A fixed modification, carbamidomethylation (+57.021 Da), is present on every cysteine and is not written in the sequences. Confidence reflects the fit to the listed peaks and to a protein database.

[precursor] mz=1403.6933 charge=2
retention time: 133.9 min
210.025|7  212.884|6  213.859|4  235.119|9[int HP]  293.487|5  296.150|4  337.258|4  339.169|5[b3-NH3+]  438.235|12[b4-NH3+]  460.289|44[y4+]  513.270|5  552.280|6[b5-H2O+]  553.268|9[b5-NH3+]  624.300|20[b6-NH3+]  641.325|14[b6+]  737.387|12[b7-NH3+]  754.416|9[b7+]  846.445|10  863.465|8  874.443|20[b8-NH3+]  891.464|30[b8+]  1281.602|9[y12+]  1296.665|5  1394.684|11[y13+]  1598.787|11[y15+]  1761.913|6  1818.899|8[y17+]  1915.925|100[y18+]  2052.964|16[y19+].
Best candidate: QLNVDAIHPGYGFLSENASFADAITR
P(correct): 90%
Mods: none | Elemental formula: C125H188N34O40 | Precursor error: -0.1 ppm | Bonds covered: 8 of 25 | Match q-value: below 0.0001 | From protein: Methylcrotonoyl-coa carboxylase biotinylated subunitprotein-like protein (LtaPh_3136200, A0A640KPA4) | Protein's organism: Leishmania tarentolae | Measured neutral mass: 2805.372 Da | Order not shown by the fragments: Q1-A6, G10-Y11, G12-F13, S15-D22, A23-R26

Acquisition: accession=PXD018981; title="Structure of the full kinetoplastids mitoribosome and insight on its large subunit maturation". Species in the dataset: Leishmania tarentolae and Trypanosoma cruzi cruzi. The proteins underwent trypsin digestion. For these measurements the instrument was Q Exactive and fragmentation was done by HCD.